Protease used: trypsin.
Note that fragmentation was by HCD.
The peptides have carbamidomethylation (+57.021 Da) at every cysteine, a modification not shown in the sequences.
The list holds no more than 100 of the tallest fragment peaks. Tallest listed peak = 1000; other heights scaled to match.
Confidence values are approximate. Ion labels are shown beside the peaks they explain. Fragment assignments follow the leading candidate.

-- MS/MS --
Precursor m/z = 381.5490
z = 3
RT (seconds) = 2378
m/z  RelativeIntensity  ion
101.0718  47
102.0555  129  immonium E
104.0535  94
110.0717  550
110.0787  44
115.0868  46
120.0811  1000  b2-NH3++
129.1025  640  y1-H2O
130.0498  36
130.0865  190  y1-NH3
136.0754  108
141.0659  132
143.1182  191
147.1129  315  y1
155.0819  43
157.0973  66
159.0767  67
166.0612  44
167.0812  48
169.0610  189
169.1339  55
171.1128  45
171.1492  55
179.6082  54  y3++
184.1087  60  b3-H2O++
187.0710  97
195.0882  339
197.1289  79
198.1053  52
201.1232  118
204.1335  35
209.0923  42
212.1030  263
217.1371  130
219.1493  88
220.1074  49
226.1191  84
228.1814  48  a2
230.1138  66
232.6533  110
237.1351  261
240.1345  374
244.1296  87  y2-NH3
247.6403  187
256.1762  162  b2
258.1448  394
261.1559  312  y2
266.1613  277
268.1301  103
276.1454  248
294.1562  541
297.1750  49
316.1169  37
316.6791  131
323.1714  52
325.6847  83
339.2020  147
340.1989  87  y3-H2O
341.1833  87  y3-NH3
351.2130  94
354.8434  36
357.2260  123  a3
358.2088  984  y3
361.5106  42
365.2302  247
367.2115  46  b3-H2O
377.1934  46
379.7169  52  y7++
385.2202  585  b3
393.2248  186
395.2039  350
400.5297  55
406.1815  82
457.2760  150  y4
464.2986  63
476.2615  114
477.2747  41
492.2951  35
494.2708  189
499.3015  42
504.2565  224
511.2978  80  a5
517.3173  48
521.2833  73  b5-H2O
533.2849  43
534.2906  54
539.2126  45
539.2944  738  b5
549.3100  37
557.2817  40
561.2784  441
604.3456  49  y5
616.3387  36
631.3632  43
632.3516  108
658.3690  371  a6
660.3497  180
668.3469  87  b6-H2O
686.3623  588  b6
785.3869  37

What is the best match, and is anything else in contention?
- RVEPGFVPNK, 0.99

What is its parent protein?
Serine/threonine-protein kinase 32C (STK32C, Q86UX6), residues 365 to 374.

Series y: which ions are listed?
y1, y2, y3, y4, y5 and y7.

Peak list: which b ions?
b2, b3, b5 and b6.

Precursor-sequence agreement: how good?
The m/z calculates to 381.5487, so the error is +0.7 ppm.